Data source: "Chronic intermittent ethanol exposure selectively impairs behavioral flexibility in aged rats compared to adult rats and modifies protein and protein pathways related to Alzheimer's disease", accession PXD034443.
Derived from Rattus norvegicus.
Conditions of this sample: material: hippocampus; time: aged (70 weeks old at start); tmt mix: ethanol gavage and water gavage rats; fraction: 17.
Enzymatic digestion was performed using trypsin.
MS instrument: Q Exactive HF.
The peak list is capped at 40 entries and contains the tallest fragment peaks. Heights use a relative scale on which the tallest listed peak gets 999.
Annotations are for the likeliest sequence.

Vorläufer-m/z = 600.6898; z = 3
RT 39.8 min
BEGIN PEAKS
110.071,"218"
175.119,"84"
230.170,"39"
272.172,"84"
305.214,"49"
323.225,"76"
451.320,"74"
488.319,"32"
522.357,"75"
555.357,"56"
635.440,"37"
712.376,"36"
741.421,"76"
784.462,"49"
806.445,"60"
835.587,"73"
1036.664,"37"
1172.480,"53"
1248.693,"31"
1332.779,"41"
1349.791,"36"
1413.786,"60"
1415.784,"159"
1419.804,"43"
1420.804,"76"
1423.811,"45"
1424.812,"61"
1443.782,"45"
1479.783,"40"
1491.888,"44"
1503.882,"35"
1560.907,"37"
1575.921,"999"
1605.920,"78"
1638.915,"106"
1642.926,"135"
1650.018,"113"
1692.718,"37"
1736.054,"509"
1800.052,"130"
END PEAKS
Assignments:
  175.119 y1
  305.214 cleaved tag
  488.319 y4
  1036.664 b4
  1332.779 y9-CH4SO
  1349.791 b7-CH4SO
  1413.786 b7
  1800.052 p
Ranking:
#1 (+304.21)-VK(+304.21)AEM(+15.99)ETLVR (confidence 90%)
Chemical formula: C66[13C]14H140N16[15N]4O23S
Matched intensity: 12%
Cleavages seen: 4 of 9
Organism: Rattus norvegicus
Order taken from the database: V1-E4, M5-E6, L8-V9